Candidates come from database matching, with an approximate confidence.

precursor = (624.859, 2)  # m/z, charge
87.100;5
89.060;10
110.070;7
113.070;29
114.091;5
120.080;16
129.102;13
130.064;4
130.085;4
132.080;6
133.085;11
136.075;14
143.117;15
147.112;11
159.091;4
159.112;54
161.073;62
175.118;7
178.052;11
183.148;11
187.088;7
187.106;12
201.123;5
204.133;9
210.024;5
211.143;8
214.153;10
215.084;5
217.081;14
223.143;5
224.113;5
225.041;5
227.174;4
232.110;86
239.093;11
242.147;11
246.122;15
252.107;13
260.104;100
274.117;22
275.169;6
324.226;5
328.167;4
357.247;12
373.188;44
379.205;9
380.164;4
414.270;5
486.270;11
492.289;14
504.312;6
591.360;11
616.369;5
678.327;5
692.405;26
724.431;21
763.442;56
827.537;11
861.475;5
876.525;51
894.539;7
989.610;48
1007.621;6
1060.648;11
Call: [Carbamidomethyl]-MALLATVLGRF (medium); alternatively M[Carbamidomethyl]ALLATVLGRF (very low)
Protein match: Multifunctional protein CAD (CAD, P27708) | Taxon: Homo sapiens
Fragment ions under the best match: {"imm. F": 120.080, "a(1)": 161.073, "int(TV)": 201.123, "int(LL)": 227.174, "a(2)": 232.110, "b(2)": 260.104, "b(3)": 373.188, "y(3)": 379.205, "b(4)": 486.270, "y(4)": 492.289, "y(5)": 591.360, "y(6)": 692.405, "y(7)": 763.442, "y(8)": 876.525, "y(9)": 989.610, "y(10)": 1060.648}

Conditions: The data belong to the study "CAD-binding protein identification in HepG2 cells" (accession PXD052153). Sample: Homo sapiens. Conditions of this sample: strain: HepG2; material: cell lysate; genotype: stable expression of FLAG-tagged CAD; treatment: pull-down with bait FLAG-CAD; extract: anti-FLAG M2 affinity purification, on-bead tryptic digest. Digestion enzyme: trypsin. Peptides were fragmented with HCD and the spectra were recorded on Q Exactive.